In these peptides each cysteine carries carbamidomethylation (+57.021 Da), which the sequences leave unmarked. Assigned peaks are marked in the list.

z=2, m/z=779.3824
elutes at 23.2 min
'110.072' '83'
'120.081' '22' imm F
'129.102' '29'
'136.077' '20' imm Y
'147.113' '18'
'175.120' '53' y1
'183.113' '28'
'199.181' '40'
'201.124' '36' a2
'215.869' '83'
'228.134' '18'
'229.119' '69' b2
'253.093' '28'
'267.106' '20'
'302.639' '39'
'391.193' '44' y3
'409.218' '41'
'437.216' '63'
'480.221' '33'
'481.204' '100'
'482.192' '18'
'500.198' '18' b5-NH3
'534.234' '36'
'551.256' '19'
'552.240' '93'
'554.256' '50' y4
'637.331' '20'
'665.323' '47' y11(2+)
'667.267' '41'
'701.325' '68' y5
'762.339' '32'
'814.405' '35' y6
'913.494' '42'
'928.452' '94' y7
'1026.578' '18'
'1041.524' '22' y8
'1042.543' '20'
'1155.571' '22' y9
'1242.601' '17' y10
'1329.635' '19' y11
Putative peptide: LDSSNLNLFYSER, confident, 99%
Mods: none | Elemental formula: C68H104N18O24 | Monoisotopic mass: 1556.7471 Da | Error: +2.0 ppm | Explained intensity: 40% | Backbone bonds with an ion: 10 of 12 | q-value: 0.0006 | Taxon: Brachypodium distachyon | Observed mass: 1556.750 Da | Order not fixed by the main ion series: L1-D2, S11-E12

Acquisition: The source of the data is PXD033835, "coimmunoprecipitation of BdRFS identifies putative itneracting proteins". This sample is of Brachypodium distachyon origin. Recorded for this sample: material: leaf; health: healthy; extract: co-immunoprecipitation eluate, in-gel trypsin digest. Peptides were produced with trypsin as the protease. Instrument used: Q Exactive HF. Fragmentation used: HCD.